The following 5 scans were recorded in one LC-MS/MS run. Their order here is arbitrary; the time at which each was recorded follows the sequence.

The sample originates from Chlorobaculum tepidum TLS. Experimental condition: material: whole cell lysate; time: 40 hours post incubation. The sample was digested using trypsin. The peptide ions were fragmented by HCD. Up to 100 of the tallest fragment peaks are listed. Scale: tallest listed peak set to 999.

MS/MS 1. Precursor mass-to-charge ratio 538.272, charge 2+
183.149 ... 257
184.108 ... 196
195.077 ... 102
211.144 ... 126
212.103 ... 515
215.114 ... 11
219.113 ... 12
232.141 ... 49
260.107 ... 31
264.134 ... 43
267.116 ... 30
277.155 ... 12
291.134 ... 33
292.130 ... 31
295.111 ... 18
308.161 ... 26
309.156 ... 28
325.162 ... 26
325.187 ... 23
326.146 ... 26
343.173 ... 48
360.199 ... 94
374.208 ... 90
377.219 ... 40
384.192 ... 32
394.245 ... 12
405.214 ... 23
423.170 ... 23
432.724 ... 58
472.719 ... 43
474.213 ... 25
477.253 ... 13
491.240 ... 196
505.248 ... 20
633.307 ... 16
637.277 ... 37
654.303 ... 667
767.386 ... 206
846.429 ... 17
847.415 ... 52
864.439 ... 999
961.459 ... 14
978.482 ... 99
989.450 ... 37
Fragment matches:
183.149: internal PI-CO
184.108: a2
195.077: b2-NH3
211.144: internal PI
212.103: b2
215.114: y2-NH3
232.141: y2
260.107: internal MQ
267.116: internal YM-CO
277.155: internal IY
292.130: b3-NH3
295.111: internal YM
309.156: b3
325.187: internal NPI
343.173: y3-NH3
360.199: y3
374.208: internal PIY
405.214: b4-NH3
423.170: internal YMQ
432.724: y7++
474.213: y4-NH3
491.240: y4
505.248: internal PIYM
633.307: internal PIYMQ
637.277: y5-NH3
654.303: y5
767.386: y6
847.415: y7-NH3
864.439: y7
961.459: y8-NH3
978.482: y8
Best hit: PNPIYMQGR
Assignment confidence: 99%
Retention time: 88.9 min

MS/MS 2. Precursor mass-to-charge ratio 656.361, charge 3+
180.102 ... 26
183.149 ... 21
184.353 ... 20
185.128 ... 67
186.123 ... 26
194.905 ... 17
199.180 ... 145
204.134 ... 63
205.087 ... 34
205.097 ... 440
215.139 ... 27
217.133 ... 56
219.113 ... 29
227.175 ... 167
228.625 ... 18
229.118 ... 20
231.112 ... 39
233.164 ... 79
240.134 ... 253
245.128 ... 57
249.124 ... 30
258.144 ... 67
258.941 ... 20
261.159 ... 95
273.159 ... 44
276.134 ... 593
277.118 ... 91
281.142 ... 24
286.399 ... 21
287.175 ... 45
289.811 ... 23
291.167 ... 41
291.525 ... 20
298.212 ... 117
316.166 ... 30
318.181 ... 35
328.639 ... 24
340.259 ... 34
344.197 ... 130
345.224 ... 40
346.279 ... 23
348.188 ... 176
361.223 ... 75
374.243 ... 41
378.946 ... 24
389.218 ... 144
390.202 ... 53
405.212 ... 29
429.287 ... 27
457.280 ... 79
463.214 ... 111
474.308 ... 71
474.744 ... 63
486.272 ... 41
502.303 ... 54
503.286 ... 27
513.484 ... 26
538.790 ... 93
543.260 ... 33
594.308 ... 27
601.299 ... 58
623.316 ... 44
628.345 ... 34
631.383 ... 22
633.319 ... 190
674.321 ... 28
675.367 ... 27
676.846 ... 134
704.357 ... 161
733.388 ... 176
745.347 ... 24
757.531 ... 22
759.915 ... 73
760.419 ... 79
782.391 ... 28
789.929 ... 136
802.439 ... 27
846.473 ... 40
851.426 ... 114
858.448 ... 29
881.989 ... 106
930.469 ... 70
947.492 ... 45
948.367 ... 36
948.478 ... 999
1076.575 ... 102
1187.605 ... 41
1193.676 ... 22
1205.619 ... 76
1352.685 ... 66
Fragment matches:
185.128: internal AL
186.123: y2-H2O
199.180: internal LL-CO
204.134: y2
205.097: b2
217.133: internal PF-CO
219.113: internal FA
227.175: internal LL
229.118: internal IN(deam)
233.164: internal LF-CO
240.134: internal EK-H2O
245.128: internal PF
249.124: internal FE-CO
258.144: internal EK
261.159: internal LF
273.159: y3-H2O
276.134: b3
277.118: internal FE
291.167: y3
298.212: internal ALL
316.166: internal PFA
340.259: internal LLL
348.188: y4
361.223: a4
374.243: internal LLF
389.218: b4
390.202: internal LFE
405.212: internal FEK
463.214: y5
474.308: a5
474.744: y10++
486.272: internal PFAGI
502.303: b5
503.286: internal LLFE
538.790: y11++
594.308: y12-H2O++
601.299: internal PFAGIN(deam)
633.319: y7
676.846: y13++
704.357: y8
733.388: y14++
789.929: y15++
846.473: y16++
851.426: y9
881.989: y17++
930.469: y10-H2O
948.478: y10
1076.575: y11
1187.605: y12-H2O
1205.619: y12
1352.685: y13
Best hit: GFALLLFEKPFAGIN(deam)GSGK
Assignment confidence: 99%
Retention time: 179.1 min

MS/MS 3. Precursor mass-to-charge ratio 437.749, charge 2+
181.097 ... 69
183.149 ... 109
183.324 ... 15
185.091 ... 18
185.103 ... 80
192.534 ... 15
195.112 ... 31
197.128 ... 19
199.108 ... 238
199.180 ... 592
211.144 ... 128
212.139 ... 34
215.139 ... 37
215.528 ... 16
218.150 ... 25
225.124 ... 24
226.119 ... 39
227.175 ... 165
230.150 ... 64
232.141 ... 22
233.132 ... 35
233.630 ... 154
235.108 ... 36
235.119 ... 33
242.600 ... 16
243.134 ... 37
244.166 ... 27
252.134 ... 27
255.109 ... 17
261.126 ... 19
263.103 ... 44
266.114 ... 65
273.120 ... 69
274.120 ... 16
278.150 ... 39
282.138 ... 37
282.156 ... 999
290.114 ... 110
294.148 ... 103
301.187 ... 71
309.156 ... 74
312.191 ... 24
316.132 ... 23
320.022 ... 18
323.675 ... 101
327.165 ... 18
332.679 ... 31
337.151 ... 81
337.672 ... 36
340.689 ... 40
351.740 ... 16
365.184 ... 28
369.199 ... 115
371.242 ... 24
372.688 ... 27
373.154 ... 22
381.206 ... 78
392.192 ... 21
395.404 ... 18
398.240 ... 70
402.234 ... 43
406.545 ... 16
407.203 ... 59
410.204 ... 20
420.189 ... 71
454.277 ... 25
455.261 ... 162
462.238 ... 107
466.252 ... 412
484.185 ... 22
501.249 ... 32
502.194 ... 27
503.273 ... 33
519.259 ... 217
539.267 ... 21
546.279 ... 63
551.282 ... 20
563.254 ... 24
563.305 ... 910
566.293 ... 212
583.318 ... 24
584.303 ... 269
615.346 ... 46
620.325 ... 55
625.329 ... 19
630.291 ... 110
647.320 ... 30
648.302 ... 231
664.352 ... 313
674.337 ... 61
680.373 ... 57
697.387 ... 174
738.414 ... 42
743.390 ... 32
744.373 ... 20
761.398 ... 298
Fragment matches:
181.097: internal PT-H2O
183.149: a2
195.112: internal PP
199.108: internal PT
211.144: b2
232.141: y2
233.630: y4++
235.119: internal PH
282.156: y5++
312.191: b3
323.675: y6-H2O++
332.679: y6++
369.199: y3
381.206: y7++
466.252: y4
546.279: y5-NH3
563.305: y5
647.320: y6-NH3
664.352: y6
743.390: y7-H2O
744.373: y7-NH3
761.398: y7
Best hit: IPTPPHGR
Assignment confidence: 99%
Retention time: 54.4 min

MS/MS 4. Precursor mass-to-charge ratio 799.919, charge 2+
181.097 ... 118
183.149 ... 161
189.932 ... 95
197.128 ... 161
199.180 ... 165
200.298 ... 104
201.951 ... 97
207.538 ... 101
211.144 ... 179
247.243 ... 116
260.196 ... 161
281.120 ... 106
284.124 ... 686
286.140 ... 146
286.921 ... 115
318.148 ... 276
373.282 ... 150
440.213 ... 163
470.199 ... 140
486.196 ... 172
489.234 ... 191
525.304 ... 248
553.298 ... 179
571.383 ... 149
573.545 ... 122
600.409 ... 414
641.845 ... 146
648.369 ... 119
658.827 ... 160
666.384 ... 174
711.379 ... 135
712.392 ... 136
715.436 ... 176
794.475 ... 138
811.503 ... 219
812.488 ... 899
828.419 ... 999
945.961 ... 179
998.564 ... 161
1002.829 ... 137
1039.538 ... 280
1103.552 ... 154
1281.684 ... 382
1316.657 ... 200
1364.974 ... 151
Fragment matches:
260.196: y2
284.124: internal PAD
318.148: b3
373.282: y3
440.213: internal PN(deam)NL
553.298: internal PN(deam)NLL
600.409: y5
666.384: internal PN(deam)NLLI
715.436: y6
812.488: y7
998.564: y8
1281.684: y11
Best hit: VAM(ox)PADWPN(deam)NLLIK
Assignment confidence: 95%
Retention time: 132.7 min

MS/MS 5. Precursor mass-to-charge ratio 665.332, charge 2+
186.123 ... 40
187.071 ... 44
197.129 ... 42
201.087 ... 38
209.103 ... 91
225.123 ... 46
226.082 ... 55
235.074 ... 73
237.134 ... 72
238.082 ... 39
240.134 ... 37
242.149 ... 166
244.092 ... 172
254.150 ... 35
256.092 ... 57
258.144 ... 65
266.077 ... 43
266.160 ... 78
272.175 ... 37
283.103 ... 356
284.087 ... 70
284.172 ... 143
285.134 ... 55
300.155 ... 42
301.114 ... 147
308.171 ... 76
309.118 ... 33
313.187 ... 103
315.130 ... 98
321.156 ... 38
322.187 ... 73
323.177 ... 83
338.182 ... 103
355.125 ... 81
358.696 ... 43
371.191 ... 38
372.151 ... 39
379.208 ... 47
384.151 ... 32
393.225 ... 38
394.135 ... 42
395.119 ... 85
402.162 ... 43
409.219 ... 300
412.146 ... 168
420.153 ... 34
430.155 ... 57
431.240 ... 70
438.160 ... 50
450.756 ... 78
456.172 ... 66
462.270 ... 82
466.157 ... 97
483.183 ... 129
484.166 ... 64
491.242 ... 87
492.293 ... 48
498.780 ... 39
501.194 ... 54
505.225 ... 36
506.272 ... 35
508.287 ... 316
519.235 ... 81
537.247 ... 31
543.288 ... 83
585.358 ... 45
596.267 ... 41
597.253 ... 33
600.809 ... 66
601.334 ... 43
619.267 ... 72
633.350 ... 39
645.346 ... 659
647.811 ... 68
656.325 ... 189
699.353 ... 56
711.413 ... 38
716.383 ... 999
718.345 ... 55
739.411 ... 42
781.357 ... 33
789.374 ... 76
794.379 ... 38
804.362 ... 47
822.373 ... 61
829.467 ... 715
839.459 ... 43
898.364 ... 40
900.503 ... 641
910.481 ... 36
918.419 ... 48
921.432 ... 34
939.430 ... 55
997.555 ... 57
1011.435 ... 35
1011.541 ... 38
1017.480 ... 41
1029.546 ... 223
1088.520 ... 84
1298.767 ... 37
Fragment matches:
187.071: b2
201.087: internal EA
209.103: internal AH
226.082: internal NE-H2O
237.134: internal HV
244.092: internal NE
283.103: b3-H2O
284.087: b3-NH3
301.114: b3
308.171: internal AHV
315.130: internal NEA
321.156: y2-NH3
322.187: internal LAH
338.182: y2
358.696: y6++
372.151: internal GNEA
379.208: internal AHVA
393.225: internal ALAH
402.162: a4
409.219: y3
412.146: b4-H2O
430.155: b4
450.756: y8++
483.183: b5-H2O
484.166: b5-NH3
501.194: b5
506.272: y9-H2O++
508.287: y4
596.267: b6-H2O
597.253: b6-NH3
600.809: y11++
645.346: y5
656.325: precursor-H2O++
699.353: y6-NH3
716.383: y6
794.379: a8
804.362: b8-H2O
822.373: b8
829.467: y7
900.503: y8
1011.541: y9-H2O
1029.546: y9
Best hit: EGNEALAHVAYR
Assignment confidence: 99%
Retention time: 81.9 min